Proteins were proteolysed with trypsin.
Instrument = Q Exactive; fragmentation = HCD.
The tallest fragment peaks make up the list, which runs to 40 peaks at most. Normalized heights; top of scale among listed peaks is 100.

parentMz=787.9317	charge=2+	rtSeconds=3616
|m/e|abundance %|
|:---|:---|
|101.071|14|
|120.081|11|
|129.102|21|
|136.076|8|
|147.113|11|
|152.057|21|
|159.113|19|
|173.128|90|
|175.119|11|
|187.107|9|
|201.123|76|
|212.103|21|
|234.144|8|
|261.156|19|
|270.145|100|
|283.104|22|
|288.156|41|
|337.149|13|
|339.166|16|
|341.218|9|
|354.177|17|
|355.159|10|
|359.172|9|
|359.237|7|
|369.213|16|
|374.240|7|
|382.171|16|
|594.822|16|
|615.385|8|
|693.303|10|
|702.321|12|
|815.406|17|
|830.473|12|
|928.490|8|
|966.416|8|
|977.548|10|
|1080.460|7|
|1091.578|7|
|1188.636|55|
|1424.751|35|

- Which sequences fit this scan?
  1. TVSVPNFSQQLINK 99%

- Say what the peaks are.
  270.15 b3-H2O, 173.13 a2, 201.12 b2, 1188.64 y10, 288.16 b3, 129.10 y1-H2O, 212.10 PN internal, 159.11 VS-CO internal, 261.16 y2, 594.82 y10++, 369.21 b4-H2O, 101.07 Imm-Q, 830.47 y7, 702.32 PNFSQQ internal, 120.08 Imm-F, 147.11 y1, 977.55 y8, 359.17 PNF internal, 187.11 VS internal, 341.22 LIN internal, 615.39 y5, 374.24 y3, 1091.58 y9

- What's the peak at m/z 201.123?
  The peak at m/z 201.123 comes from b2, that is, the first 2 residues (TV), charge 1+.

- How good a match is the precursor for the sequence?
  Calc. m/z 787.9305, error +1.5 ppm.